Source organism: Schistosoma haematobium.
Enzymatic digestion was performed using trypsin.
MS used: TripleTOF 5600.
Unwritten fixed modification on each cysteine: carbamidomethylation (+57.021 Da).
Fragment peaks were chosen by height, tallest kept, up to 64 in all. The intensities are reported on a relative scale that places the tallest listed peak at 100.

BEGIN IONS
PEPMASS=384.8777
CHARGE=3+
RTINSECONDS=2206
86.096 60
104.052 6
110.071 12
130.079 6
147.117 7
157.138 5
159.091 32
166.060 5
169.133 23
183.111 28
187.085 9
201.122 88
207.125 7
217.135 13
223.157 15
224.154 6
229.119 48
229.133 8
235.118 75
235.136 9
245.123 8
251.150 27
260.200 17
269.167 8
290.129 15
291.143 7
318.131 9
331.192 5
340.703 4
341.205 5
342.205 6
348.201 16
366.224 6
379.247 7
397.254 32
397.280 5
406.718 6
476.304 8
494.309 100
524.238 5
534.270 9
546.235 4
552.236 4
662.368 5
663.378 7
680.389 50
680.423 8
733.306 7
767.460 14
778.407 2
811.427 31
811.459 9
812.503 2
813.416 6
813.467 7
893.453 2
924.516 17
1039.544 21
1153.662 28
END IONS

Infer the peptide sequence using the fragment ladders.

The precursor ion (m/z 384.8777, charge 3+) has a neutral mass of 1151.611 Da.

y ladder from the C-terminus, baseline water + proton = 19.018:
y2 260.200: +241.182 = possibly K + L/I
y3 397.254: +137.054 = H
y4 494.309: +97.055 = P
y5 680.389: +186.080 = W
y6 811.427: +131.038 = M
y7 924.516: +113.089 = L/I
y8 1039.544: +115.028 = D
Gap from the last y ion to MH+: 113.07 = L/I

Start at 1.007 (a proton) and follow the b series from the N-terminus:
b2 229.119: +228.112 = possibly D + L/I, or E + V, or M + P
b3 342.205: +113.086 = L/I

What the steps support is LDLMWPH[241.182]; they leave the rest open. Any L could be I.

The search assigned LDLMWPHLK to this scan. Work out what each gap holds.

241.182: LK, 241.179 by calculation
The whole peptide comes to 1151.616 Da, against 1151.611 measured.

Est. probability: 0.99
Fragment annotation: 494.31 -> y(4); 201.12 -> a(2); 235.12 -> internal PH; 86.10 -> immonium L/I; 680.39 -> y(5); 229.12 -> b(2); 397.25 -> y(3); 159.09 -> immonium W; 811.43 -> y(6); 251.15 -> internal HL; 1039.54 -> y(8); 260.20 -> y(2); 924.52 -> y(7); 223.16 -> internal HL-CO; 110.07 -> immonium H; 318.13 -> internal MW; 379.25 -> y(3)-H2O; 207.13 -> internal PH-CO; 342.21 -> b(3); 104.05 -> immonium M; 340.70 -> y(5)++